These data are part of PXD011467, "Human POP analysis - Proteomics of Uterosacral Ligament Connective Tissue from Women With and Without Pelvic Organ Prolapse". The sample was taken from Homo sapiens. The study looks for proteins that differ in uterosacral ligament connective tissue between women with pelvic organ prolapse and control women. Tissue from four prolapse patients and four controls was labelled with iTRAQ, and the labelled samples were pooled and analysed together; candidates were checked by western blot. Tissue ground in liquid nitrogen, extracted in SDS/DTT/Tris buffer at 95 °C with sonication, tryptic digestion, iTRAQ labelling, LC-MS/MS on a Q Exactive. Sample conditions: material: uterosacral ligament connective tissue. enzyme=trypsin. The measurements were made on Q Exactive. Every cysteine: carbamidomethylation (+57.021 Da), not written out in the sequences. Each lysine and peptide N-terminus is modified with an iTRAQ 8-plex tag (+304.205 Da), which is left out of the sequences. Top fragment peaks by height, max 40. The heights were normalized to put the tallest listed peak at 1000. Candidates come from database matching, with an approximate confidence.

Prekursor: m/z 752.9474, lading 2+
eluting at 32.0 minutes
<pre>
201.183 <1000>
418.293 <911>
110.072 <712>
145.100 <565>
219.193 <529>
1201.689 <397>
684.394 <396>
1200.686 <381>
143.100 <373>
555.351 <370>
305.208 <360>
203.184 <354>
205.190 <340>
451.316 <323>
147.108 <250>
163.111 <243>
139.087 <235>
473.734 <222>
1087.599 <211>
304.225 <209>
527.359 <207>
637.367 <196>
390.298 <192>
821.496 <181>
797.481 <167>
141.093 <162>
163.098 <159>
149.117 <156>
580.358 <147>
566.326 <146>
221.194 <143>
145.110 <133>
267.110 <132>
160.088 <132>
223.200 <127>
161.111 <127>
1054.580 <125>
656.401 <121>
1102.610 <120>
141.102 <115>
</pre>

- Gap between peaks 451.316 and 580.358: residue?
  A gap of 129.042 fits glutamate (E), residue mass 129.043.

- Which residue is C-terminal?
  K, lysine.

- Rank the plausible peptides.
  LHELQEK
Match probability: 90%
Other candidates: LEHLQEK (confidence 5%)
The evidence is split between these peptides.

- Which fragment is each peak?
  * 110.072 = Imm-H
* 305.208 = whole tag
* 390.298 = a1
* 418.293 = b1
* 451.316 = y1
* 527.359 = a2
* 555.351 = b2
* 580.358 = y2
* 656.401 = a3
* 684.394 = b3
* 797.481 = b4
* 821.496 = y4
* 1054.580 = b6
* 1087.599 = y6

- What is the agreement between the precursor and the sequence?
  The computed m/z is 752.9508; the error is therefore -4.5 ppm.